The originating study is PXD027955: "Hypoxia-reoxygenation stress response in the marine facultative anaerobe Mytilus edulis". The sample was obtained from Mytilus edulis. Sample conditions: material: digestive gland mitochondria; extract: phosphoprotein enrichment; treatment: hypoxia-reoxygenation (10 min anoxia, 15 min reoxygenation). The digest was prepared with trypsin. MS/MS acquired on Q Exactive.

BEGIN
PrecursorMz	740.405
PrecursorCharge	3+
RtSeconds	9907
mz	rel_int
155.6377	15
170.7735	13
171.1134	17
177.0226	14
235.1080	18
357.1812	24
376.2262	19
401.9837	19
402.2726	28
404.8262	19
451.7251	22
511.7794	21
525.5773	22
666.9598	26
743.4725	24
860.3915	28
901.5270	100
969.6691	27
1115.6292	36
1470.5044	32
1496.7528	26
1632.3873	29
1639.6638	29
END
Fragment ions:
y4: 402.2726
y7 +DIL: 743.4725
y9 +SA: 901.5270
y11 +DV: 1115.6292
b2 +SF: 235.1080
b8-H2O: 860.3915
Sequence: SFVQDLMGIIDVSADILALAK [strong, 90%]
Modified residues: none
Calculated mass: 2218.1919 Da
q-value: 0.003
From protein: Cytochrome b-c1 complex subunit Rieske, mitochondrial (MEDL_60167, A0A8S3V1V5)
Neutral mass: 2218.193 Da
Residues whose order the peaks leave open: S1-F2, V3-I10, D11-V12, S13-A14, D15-L17, A18-K21